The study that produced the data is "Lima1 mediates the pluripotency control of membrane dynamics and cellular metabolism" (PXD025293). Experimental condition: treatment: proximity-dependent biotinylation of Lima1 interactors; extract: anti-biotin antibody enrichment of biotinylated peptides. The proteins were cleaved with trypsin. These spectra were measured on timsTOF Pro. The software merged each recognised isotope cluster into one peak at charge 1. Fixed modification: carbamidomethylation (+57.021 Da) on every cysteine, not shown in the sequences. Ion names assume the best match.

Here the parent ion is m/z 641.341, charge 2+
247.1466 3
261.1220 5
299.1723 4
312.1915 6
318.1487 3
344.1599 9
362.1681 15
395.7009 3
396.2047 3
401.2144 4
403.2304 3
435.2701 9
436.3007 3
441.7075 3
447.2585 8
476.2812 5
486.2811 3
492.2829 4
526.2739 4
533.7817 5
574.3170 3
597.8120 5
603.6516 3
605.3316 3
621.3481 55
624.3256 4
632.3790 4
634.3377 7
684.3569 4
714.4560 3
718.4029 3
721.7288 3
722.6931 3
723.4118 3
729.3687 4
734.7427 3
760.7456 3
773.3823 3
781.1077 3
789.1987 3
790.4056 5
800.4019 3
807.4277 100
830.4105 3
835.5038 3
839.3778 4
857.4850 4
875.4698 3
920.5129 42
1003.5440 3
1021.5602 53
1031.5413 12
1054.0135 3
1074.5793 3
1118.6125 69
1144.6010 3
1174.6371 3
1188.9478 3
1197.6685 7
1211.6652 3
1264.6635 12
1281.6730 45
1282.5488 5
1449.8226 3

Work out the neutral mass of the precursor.
It is 1280.667 Da, since (m/z − 1.00728) × 2 gives that value.

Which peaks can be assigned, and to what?
807.4277 -> y5, 1118.6125 -> y8, 621.3481 -> y4, 1021.5602 -> y7, 1281.6730 -> precursor, 920.5129 -> y6, 362.1681 -> b3, 344.1599 -> b3-H2O, 435.2701 -> y3, 312.1915 -> internal-PTI, 261.1220 -> b2, 790.4056 -> y5-NH3, 401.2144 -> internal-TIW, 395.7009 -> y5-NH3(2+), 1003.5440 -> y7-H2O

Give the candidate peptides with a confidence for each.
YPTIWWLFR
Est. probability: 0.99

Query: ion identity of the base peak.
m/z 807.4277 is due to y5, that is, the last 5 residues (WWLFR), charge 1+.

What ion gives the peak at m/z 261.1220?
For m/z 261.1220, the assignment is b2: the first 2 residues (YP), charge 1+.